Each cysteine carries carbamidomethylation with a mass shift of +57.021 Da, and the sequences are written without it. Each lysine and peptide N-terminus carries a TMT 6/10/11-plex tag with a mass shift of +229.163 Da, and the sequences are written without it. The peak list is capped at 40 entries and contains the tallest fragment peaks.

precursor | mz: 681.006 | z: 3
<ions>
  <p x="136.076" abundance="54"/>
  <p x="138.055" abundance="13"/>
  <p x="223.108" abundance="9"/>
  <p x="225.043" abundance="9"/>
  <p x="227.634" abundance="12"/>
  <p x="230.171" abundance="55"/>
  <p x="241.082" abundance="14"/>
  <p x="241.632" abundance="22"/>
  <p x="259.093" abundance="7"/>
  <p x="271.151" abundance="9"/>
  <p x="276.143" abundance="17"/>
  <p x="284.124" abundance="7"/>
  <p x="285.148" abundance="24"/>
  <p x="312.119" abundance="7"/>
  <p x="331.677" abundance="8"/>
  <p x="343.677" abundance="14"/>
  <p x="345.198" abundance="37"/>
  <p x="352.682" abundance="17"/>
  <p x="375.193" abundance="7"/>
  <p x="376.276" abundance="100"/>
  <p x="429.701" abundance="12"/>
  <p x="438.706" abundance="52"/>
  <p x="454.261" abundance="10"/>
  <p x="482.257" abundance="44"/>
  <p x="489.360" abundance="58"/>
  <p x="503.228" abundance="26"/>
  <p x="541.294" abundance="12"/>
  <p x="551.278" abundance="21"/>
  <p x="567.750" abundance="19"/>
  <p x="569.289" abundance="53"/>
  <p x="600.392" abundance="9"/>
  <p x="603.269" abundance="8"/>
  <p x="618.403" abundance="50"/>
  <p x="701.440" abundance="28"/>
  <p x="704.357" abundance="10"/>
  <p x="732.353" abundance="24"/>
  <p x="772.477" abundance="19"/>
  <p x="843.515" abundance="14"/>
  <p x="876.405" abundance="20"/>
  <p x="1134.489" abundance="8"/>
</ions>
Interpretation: unassigned
Neutral mass: 2039.996 Da

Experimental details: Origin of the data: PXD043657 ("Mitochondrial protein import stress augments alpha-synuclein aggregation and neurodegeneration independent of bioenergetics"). The sample was obtained from Mus musculus. The digesting enzyme was trypsin. Instrument: Orbitrap Fusion Lumos.